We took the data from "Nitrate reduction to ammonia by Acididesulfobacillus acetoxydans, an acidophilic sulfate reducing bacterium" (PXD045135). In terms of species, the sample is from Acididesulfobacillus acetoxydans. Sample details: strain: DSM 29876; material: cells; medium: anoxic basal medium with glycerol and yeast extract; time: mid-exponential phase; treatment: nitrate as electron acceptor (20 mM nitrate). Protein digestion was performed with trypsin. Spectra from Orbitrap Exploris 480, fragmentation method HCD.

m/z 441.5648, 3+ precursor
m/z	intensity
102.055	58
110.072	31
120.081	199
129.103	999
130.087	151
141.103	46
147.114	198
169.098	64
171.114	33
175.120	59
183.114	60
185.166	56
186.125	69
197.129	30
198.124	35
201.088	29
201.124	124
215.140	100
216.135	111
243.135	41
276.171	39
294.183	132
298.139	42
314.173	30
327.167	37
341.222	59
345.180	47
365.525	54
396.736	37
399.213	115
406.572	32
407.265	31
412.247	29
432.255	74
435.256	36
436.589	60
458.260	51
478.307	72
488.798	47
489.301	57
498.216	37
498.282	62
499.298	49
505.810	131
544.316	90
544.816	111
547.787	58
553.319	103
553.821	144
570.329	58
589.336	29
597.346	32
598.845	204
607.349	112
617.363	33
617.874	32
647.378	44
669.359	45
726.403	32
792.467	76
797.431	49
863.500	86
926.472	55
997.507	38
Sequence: EVPAEAEVVSHR (confidence 0.90)
Monoisotopic mass: 1321.6626 Da | Precursor mass error: +7.5 ppm | Explained intensity: 15% | Backbone bonds with an ion: 9 of 11 | Source protein: Proline--tRNA ligase (proS, A0A8S0WQD2) | Residues: 13-24 | Taxon: Acididesulfobacillus acetoxydans | Precursor neutral mass: 1321.673 Da
Identified fragments:
175.120  y1
399.213  y3
498.282  y4
597.346  y5
726.403  y6
797.431  y7
926.472  y8
997.507  y9
547.787  y10 2+
365.525  y10 3+
102.055  a1
201.124  a2
110.072  Imm-H
Probably co-isolated: SKELAGKEALFK (3+), giving y1 147.114, b2 216.135, y2 294.183, b3 345.180, y3 407.265, b4 458.260, y4 478.307, y5 607.349, y7 792.467, y8 863.500